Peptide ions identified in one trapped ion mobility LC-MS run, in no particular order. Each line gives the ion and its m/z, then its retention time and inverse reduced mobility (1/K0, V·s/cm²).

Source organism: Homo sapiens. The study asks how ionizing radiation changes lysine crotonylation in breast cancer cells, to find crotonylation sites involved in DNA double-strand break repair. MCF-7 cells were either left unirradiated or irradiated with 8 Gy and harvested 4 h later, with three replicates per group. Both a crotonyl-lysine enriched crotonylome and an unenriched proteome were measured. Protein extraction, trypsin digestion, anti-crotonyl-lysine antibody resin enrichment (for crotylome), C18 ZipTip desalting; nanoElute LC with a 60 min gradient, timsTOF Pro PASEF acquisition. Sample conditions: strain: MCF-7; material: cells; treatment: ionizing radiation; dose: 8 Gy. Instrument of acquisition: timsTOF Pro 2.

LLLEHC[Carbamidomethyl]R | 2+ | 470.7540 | 7.4 min | 0.849
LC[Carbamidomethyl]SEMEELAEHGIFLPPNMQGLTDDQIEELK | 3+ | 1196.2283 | 79.9 min | 1.139
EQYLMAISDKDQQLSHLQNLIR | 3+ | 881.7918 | 60.1 min | 1.119
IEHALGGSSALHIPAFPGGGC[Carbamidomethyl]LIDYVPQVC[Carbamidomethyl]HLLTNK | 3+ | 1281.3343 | 78.9 min | 1.216
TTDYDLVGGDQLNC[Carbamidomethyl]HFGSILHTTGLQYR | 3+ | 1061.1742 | 62.5 min | 1.147
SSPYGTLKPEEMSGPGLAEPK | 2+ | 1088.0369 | 34.3 min | 1.213
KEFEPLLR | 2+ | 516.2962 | 19.2 min | 0.867
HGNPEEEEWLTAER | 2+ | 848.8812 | 23.2 min | 1.049
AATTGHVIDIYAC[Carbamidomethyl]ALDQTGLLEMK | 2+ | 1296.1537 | 75.2 min | 1.349
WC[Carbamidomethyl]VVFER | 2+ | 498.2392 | 37.4 min | 0.849
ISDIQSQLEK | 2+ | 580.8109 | 18.0 min | 0.924
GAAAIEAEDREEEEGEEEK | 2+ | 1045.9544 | 9.3 min | 1.210
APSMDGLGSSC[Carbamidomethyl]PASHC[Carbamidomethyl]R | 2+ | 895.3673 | 11.4 min | 1.138
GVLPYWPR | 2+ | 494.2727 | 47.5 min | 0.818
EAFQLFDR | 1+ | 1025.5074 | 41.0 min | 1.212
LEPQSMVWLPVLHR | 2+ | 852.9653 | 65.1 min | 1.116
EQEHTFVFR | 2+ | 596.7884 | 15.9 min | 0.915
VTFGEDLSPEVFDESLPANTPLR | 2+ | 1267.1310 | 76.8 min | 1.307
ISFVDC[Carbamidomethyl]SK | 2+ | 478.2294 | 16.2 min | 0.830
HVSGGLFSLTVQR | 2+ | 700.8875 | 35.2 min | 1.026
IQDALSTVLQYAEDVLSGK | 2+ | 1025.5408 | 88.8 min | 1.217
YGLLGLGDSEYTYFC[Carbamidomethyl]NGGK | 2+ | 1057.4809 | 68.5 min | 1.197
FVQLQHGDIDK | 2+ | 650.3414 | 13.7 min | 0.980
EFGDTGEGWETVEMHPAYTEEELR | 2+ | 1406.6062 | 54.3 min | 1.348
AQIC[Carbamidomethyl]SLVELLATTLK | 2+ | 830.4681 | 86.6 min | 1.089
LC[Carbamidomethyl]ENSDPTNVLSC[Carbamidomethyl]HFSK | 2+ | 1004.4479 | 31.8 min | 1.165
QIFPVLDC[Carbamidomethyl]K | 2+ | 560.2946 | 42.5 min | 0.898
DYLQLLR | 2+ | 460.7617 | 49.3 min | 0.832
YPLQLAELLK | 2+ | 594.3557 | 65.9 min | 0.926
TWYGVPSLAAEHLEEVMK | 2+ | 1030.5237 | 67.6 min | 1.320
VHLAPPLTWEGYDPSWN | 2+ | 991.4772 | 71.6 min | 1.172
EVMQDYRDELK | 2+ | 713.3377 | 19.0 min | 1.015
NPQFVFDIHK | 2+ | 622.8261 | 32.9 min | 0.956
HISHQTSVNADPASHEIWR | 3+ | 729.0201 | 13.3 min | 0.985
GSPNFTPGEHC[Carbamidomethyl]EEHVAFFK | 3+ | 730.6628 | 30.2 min | 0.946
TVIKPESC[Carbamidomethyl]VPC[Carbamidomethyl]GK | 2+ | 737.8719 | 10.1 min | 1.055
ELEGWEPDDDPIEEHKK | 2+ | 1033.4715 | 28.7 min | 1.162
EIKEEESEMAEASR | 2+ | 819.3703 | 9.6 min | 1.024
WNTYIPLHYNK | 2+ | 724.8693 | 35.4 min | 1.034
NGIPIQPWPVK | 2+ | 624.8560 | 48.9 min | 0.912
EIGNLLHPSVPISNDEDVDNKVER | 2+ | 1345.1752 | 42.2 min | 1.321
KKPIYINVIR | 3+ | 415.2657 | 13.5 min | 0.774
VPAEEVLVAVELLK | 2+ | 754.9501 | 80.5 min | 1.050
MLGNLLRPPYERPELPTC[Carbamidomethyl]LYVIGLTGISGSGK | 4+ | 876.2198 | 78.8 min | 1.112
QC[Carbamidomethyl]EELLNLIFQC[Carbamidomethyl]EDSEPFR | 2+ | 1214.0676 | 81.7 min | 1.251
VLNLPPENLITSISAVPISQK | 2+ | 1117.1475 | 79.7 min | 1.267
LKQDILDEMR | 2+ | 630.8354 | 26.3 min | 0.982
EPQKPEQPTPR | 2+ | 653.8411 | 4.1 min | 0.939
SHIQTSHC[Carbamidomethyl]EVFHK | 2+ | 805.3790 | 3.5 min | 1.053
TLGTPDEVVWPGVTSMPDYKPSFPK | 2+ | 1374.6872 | 68.4 min | 1.346
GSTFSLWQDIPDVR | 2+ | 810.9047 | 78.0 min | 1.067
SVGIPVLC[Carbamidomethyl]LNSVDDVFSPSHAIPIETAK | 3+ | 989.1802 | 80.3 min | 1.070
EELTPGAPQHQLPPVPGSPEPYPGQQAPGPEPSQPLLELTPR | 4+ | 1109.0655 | 65.9 min | 0.982
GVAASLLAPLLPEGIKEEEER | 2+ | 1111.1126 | 69.9 min | 1.312
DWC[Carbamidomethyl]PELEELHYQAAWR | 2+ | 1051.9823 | 59.3 min | 1.193
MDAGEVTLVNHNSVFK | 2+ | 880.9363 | 36.0 min | 1.145
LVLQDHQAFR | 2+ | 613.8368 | 16.2 min | 0.956
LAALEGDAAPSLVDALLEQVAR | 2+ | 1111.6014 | 87.4 min | 1.246
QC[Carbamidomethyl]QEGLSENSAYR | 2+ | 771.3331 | 8.8 min | 1.009
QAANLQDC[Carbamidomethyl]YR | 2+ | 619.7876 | 8.8 min | 0.923
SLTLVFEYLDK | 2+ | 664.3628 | 73.0 min | 0.961
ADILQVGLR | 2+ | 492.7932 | 38.6 min | 0.832
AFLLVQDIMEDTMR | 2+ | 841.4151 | 82.3 min | 1.102
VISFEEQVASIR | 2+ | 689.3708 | 46.2 min | 0.984
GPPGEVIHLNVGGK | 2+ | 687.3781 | 25.9 min | 1.002
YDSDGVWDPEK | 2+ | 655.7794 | 25.0 min | 0.943
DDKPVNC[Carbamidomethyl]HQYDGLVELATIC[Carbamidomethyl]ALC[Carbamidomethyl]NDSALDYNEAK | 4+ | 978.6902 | 74.3 min | 0.929
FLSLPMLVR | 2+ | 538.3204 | 68.9 min | 0.854
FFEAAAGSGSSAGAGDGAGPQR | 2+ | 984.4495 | 19.4 min | 1.133
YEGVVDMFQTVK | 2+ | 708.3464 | 48.6 min | 0.996